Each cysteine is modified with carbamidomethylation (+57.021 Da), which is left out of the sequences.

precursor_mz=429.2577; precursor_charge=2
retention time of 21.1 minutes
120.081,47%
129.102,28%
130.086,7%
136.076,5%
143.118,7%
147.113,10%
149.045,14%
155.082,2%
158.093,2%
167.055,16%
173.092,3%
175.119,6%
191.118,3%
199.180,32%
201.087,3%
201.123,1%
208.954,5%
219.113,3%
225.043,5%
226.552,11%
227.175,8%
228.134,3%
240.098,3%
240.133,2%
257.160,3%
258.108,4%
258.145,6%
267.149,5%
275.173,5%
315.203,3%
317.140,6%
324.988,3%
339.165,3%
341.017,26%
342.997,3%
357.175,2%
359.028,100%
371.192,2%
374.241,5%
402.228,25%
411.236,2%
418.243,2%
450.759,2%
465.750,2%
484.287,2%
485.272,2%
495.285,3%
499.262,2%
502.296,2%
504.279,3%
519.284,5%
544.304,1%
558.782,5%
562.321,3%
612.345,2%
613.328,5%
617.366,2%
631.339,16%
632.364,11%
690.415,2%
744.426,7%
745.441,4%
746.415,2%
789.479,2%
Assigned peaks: 147.113 y(1), 275.173 y(2), 374.241 y(3), 502.296 y(4), 631.339 y(5), 744.426 y(6), 227.175 b(2), 129.102 y(1)-H2O, 130.086 y(1)-NH3, 257.160 y(2)-H2O, 258.145 y(2)-NH3, 484.287 y(4)-H2O, 485.272 y(4)-NH3, 613.328 y(5)-H2O, 199.180 a(2), 339.165 int EQV-H2O, 357.175 int EQV, 371.192 int IEQ
Candidates: {"LIEQVQK": "99%"}
Modifications: none | Theoretical neutral mass: 856.5018 Da | Protein's organism: Fervidobacterium changbaicum | Measured neutral mass: 856.501 Da | Residues the ladder does not order: none

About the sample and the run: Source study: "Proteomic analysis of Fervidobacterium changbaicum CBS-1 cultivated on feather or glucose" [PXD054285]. The sample was obtained from Fervidobacterium changbaicum. Experimental condition: strain: CBS-1; genome: CP026721. The digestion used trypsin. Instrument of acquisition: Orbitrap Exploris 480.